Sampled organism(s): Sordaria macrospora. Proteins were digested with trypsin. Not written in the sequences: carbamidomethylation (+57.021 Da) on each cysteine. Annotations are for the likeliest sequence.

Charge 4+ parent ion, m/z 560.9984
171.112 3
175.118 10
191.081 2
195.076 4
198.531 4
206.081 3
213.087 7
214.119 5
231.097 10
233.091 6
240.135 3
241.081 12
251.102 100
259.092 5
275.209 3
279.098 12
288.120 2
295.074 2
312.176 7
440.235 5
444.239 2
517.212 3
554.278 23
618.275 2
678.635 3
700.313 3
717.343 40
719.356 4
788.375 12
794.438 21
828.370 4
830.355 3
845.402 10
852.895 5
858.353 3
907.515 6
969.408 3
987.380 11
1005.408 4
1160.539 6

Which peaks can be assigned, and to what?
a2 at 251.102, y5 at 717.343, y4 at 554.278, b2 at 279.098, y13++ at 788.375, int EE-H2O at 241.081, int ET at 231.097, y1 at 175.118, y6 at 845.402, int ET-H2O at 213.087, y2 at 312.176, y9 at 1160.539, y3 at 440.235, int EE at 259.092, y14++ at 852.895, y6-NH3 at 828.370, y5-NH3 at 700.313, int ETG at 288.120

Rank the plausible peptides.
DYEEETGEKSDLQYNQHR
P(correct): 99%

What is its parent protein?
Interferon-related developmental regulator N-terminal domain-containing protein (SMACR_07832, A0A8S8ZRL4), residues 308 to 325.

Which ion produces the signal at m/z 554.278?
You are looking at y4 at m/z 554.278, which corresponds to the last 4 residues (NQHR), charge 1+.

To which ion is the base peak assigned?
m/z 251.102 represents a2, namely the first 2 residues (DY), charge 1+, minus CO.